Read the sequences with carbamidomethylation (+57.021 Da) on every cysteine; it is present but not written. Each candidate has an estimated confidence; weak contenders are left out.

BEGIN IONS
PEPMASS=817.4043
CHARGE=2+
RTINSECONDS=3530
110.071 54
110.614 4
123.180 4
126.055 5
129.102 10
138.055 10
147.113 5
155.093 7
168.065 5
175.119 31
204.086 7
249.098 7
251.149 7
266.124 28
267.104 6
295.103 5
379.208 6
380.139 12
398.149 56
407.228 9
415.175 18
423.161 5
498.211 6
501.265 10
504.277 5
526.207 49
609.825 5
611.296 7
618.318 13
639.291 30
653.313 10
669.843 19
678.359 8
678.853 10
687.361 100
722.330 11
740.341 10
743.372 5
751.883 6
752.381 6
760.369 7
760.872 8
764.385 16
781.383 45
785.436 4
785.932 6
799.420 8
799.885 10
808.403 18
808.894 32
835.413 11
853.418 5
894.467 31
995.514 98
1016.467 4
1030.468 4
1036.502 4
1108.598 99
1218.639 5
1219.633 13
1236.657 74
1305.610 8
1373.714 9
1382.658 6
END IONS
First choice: MEHQLTIYNTLDR 0.99
Modifications: none; Theoretical neutral mass: 1632.7930 Da; Precursor mass error: +0.6 ppm; Share of listed intensity explained: 79%; Residues the ladder does not order: T10-D12
Peaks accounted for:
y(11)^2	687.361
y(9)	1108.598
y(8)	995.514
y(10)	1236.657
b(3)	398.149
imm. H	110.071
b(4)	526.207
y(6)	781.383
p-NH3^2	808.894
y(7)	894.467
y(1)	175.119
b(5)	639.291
int. HQ	266.124
p-H2O^2	808.403
y(10)-NH3	1219.633
y(5)	618.318
b(3)-H2O	380.139
b(7)-H2O	835.413
b(6)-H2O	722.330
b(6)	740.341
y(11)-NH3^2	678.853
y(11)	1373.714
y(11)-H2O^2	678.359
a(5)	611.296
y(12)^2 13C	752.381
int. HQL	379.208
y(12)^2	751.883
a(4)	498.211
b(7)	853.418
y(12)-NH3^2	743.372
y(4)	504.277
y(10)-H2O^2	609.825
y(10)-H2O	1218.639

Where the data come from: Digested with trypsin. The peptide ions were fragmented by HCD; the mass spectrometer was Orbitrap Exploris 480.